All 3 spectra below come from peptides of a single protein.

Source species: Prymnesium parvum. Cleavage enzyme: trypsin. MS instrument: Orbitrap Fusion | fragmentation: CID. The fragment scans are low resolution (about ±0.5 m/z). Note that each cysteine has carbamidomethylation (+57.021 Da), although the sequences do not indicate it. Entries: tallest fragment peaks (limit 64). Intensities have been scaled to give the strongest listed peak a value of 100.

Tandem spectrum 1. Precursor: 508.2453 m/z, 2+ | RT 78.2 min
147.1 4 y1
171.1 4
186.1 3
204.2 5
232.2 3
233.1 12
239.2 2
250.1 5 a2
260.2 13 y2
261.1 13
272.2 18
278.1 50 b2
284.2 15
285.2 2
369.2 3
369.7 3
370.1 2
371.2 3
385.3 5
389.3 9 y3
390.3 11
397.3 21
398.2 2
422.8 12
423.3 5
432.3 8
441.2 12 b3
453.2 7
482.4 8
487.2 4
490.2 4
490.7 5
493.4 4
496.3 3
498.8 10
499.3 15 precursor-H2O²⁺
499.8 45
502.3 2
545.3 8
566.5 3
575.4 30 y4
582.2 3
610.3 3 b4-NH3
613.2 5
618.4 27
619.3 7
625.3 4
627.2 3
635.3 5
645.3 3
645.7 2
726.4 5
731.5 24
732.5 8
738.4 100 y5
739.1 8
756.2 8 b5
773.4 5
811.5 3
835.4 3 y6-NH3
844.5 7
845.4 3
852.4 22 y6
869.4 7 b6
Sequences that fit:
1) YNYWELK, 0.99

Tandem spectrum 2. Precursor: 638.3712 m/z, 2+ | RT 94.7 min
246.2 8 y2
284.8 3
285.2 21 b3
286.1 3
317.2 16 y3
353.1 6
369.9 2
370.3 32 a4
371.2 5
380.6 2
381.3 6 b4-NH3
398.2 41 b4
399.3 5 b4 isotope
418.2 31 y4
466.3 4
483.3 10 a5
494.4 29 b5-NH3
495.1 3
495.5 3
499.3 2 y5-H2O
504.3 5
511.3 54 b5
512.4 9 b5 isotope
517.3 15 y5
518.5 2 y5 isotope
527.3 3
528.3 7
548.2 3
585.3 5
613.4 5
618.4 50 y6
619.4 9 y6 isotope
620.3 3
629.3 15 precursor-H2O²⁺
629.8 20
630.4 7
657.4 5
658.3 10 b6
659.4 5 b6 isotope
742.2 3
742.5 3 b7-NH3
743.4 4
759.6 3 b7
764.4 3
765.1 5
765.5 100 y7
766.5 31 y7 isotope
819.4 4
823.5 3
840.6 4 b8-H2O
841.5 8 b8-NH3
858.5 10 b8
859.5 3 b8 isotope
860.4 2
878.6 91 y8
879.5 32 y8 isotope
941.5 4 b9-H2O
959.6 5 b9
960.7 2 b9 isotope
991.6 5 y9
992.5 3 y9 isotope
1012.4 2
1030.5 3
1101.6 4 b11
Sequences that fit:
1) LGNILFTVTAAR, 0.99

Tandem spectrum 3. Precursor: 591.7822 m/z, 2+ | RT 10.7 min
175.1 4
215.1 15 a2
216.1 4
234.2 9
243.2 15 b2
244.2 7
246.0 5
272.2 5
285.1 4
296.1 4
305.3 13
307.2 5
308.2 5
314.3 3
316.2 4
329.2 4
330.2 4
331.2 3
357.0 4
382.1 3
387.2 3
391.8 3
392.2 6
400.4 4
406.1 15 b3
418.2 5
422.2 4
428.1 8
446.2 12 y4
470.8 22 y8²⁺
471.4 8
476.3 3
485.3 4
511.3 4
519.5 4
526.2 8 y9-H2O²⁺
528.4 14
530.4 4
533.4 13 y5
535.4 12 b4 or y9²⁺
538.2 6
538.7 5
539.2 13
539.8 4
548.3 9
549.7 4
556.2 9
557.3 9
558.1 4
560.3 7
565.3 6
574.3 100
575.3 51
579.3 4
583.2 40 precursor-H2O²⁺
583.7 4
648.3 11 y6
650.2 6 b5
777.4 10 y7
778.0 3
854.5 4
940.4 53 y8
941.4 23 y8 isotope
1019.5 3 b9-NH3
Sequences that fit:
1) IEYEDSNGKK, 0.99

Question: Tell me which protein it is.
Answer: proline--tRNA ligase (AB1Y20_000648, A0AB34K5F4).

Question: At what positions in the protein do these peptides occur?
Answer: LGNILFTVTAAR (62-73), IEYEDSNGKK (448-457), YNYWELK (569-575).

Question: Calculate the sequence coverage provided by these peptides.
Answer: A total of 29 of 731 residues (4%).